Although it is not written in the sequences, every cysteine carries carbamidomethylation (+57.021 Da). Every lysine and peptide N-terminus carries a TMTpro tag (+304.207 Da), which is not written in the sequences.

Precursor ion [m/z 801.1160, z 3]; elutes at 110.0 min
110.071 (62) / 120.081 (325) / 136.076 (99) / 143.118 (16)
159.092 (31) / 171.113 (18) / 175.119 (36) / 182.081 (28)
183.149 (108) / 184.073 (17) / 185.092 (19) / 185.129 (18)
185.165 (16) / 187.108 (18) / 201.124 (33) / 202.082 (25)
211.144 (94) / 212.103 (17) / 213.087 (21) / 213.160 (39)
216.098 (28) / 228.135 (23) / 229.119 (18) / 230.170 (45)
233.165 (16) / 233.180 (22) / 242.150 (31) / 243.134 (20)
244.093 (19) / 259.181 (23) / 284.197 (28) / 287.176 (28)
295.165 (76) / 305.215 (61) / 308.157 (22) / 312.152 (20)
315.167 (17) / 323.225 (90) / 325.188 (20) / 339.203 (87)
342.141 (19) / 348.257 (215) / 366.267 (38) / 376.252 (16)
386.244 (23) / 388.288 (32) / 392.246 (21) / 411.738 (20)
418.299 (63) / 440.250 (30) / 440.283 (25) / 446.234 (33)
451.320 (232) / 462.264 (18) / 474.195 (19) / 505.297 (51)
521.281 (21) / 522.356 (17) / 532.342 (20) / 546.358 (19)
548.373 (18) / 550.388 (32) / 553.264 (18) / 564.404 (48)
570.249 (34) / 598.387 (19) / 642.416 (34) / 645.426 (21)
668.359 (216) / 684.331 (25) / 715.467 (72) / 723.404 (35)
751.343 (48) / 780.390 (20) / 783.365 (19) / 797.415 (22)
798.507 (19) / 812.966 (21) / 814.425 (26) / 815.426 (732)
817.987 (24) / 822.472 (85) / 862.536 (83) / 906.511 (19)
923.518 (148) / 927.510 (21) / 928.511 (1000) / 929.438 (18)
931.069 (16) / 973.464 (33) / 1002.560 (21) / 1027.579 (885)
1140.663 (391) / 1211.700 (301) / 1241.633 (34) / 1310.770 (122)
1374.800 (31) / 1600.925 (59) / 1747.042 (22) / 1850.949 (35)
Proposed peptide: AEYFLVLAVLNSGTNPIIY
Estimated confidence: 99%
Mods: only the fixed ones; Chemical formula: C108[13C]7H178N22[15N]2O31; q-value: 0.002; From protein: Sphingosine 1-phosphate receptor 1 (S1pr1, P48303); Position in protein: 294-312; Order taken from the database: L10-I17
Interpreted peaks: 120.081 -> imm. F, 136.076 -> imm. Y, 143.118 -> internal AV-CO, 171.113 -> internal AV, 182.081 -> y1, 183.149 -> internal PI-CO, 184.073 -> internal NS-H2O, 185.129 -> internal LA, 185.165 -> internal LV-CO, 202.082 -> internal NS, 211.144 -> internal PI, 212.103 -> internal NP, 213.160 -> internal LV, 216.098 -> internal TN, 228.135 -> internal LN, 284.197 -> internal VLA, 295.165 -> y2, 305.215 -> whole tag, 315.167 -> internal LNS, 325.188 -> internal NPI, 348.257 -> a1, 376.252 -> b1, 505.297 -> b2, 553.264 -> internal EYFL, 668.359 -> b3, 797.415 -> b4-H2O, 815.426 -> b4, 928.511 -> b5, 1027.579 -> b6, 1140.663 -> b7, 1211.700 -> b8, 1310.770 -> b9

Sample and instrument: Sample from Rattus norvegicus. Recorded for this sample: material: hippocampus; time: young adult (8 weeks old at start); tmt mix: ethanol gavage and water gavage rats; fraction: 1. Protease for the digest: trypsin. Instrument of acquisition: Q Exactive HF.